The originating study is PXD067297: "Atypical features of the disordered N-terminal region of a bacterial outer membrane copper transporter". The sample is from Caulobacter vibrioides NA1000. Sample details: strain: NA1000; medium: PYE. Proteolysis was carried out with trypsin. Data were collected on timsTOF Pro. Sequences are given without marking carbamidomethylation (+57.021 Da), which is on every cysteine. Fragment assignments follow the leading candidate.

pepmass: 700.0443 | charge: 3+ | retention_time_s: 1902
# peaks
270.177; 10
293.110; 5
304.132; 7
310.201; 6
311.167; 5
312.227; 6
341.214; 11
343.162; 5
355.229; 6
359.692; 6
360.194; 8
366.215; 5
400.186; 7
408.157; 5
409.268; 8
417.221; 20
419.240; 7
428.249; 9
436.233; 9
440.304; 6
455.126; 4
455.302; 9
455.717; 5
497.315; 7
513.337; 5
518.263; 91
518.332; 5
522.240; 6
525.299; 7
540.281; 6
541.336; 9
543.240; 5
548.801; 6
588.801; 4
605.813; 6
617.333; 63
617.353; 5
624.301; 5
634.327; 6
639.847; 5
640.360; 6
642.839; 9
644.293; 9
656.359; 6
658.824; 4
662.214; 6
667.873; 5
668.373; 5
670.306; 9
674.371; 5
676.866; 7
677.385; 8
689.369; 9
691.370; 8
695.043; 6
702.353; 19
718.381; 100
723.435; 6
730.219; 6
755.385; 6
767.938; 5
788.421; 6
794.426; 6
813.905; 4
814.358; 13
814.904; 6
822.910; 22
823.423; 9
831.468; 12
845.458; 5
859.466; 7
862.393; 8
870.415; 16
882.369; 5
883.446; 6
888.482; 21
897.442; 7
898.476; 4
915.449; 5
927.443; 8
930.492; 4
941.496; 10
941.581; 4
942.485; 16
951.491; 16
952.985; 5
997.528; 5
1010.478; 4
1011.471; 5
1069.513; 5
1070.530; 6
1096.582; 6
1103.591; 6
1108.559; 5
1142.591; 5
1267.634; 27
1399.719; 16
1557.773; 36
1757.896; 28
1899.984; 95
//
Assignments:
417.221: y4
518.263: y5
617.333: y6
718.381: y7
359.692: y7^2
831.468: y8
888.482: y9
1557.773: y15
822.910: y16^2
1757.896: y17
1899.984: y19
270.177: b3
341.214: b4
541.336: b6
605.813: b12^2
1267.634: b13
634.327: b13^2
898.476: b18^2
400.186: y4-17
436.233: y9-17^2
813.905: y16-18^2
941.496: y19-18^2
513.337: a6
670.306: internal PDKDVD
Proposed sequence: VVAALSPDKDVDGLTVTNAGR (very strong)
Modifications: none | Mass error: +2.1 ppm | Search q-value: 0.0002 | Source protein: Bifunctional protein FolD (folD, B8H4A3) | Protein positions: 111-131 | Protein's organism: Caulobacter vibrioides | Peptide ends: one end was not made by the enzyme